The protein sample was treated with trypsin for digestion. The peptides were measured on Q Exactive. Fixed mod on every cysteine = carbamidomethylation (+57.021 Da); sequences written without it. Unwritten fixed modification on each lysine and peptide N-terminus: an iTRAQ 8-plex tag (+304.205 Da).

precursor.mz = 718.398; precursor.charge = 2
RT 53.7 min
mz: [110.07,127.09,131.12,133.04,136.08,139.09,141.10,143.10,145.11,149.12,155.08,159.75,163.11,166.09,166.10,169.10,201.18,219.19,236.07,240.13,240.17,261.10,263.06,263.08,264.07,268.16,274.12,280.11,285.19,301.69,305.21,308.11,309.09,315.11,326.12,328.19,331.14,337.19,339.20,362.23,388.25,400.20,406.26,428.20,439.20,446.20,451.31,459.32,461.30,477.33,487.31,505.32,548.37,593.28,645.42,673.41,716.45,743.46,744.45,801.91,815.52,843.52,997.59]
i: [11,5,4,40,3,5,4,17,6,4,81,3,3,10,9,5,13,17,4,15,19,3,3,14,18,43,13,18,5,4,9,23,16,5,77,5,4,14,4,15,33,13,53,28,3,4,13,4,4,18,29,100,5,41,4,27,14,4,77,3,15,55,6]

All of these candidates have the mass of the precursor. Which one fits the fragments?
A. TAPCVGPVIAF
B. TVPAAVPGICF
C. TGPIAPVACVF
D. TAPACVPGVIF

Answer B: TVPAAVPGICF. Match counts for b and y ions: 2 for A, 10 for B, 4 for C and 2 for D.

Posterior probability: 0.99
Ion assignments:
| m/z | ion |
|---|---|
| 166.09 | y_1 |
| 326.12 | y_2 |
| 439.20 | y_3 |
| 593.28 | y_5 |
| 406.26 | b_1 |
| 505.32 | b_2 |
| 673.41 | b_4 |
| 744.45 | b_5 |
| 843.52 | b_6 |
| 997.59 | b_8 |
| 308.11 | y_2-H2O |
| 487.31 | b_2-H2O |
| 477.33 | a_2 |
| 645.42 | a_4 |
| 716.45 | a_5 |
| 815.52 | a_6 |
| 127.09 | internal-PG-CO |
| 141.10 | internal-PA-CO |
| 155.08 | internal-PG |
| 169.10 | internal-PA |
| 240.13 | internal-PAA |
| 268.16 | internal-VPA |
| 274.12 | internal-IC |
| 331.14 | internal-GIC |
| 339.20 | internal-VPAA |
| 428.20 | internal-PGIC |
| 133.04 | immonium C(cam) |